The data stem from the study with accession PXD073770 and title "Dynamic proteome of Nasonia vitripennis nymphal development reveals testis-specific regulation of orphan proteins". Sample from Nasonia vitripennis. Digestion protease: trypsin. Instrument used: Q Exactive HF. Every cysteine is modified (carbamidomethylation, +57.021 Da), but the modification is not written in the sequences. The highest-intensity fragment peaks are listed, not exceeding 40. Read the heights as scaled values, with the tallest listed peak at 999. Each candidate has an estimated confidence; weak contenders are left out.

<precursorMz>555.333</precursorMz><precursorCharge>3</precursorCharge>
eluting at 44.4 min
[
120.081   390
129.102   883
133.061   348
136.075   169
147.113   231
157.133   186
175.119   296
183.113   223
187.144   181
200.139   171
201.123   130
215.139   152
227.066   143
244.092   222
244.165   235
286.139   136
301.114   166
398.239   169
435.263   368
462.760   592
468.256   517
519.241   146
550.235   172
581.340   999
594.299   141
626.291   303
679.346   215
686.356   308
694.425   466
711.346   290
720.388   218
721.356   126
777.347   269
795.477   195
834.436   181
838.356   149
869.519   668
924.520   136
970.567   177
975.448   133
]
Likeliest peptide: RVPDIITPNGLNVKK
Probability: 90%
Modifications: none
Chemical formula: C74H130N22O21
Intensity explained: 45%
Bonds covered: 5 of 14
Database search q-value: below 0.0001
Fragment ions:
[
120.081   390 b2-NH3++
129.102   883 y1-H2O
133.061   348 unknown
136.075   169 unknown
147.113   231 y1
157.133   186 unknown
175.119   296 unknown
183.113   223 unknown
187.144   181 unknown
200.139   171 unknown
201.123   130 unknown
215.139   152 unknown
227.066   143 unknown
244.092   222 unknown
244.165   235 unknown
286.139   136 unknown
301.114   166 unknown
398.239   169 b7++
435.263   368 y8++
462.760   592 unknown
468.256   517 b4
519.241   146 unknown
550.235   172 unknown
581.340   999 b5
594.299   141 unknown
626.291   303 unknown
679.346   215 unknown
686.356   308 unknown
694.425   466 b6
711.346   290 unknown
720.388   218 unknown
721.356   126 unknown
777.347   269 unknown
795.477   195 b7
834.436   181 unknown
838.356   149 unknown
869.519   668 y8
924.520   136 unknown
970.567   177 y9
975.448   133 unknown
]